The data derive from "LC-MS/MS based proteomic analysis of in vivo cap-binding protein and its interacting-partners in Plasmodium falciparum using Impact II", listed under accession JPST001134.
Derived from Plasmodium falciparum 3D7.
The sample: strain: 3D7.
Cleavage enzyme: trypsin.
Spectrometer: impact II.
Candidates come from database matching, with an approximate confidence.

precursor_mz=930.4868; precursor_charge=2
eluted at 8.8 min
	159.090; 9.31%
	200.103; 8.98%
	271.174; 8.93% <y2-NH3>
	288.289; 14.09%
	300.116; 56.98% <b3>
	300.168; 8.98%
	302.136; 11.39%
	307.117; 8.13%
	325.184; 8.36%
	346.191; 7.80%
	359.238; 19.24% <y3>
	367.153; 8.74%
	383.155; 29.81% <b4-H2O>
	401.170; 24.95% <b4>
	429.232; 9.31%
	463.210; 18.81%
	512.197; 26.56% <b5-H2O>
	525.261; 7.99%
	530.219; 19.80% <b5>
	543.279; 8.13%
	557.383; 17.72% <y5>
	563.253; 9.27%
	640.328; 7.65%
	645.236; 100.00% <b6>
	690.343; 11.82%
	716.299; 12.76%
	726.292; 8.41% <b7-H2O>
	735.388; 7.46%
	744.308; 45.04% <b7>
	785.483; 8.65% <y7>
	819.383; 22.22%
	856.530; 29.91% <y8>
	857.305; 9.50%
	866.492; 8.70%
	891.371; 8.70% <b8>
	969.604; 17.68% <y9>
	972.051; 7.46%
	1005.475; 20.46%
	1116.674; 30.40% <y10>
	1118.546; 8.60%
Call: [Delta:H(2)C(2)]-SGETEDVFIADLVVALR (prob. 0.90)
Modifications: an acetaldehyde adduct on the N-terminus; Monoisotopic mass: 1858.9676 Da; Error: -4.6 ppm; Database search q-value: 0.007; Protein match: Enolase (ENO, Q8IJN7); Position in protein: 386-402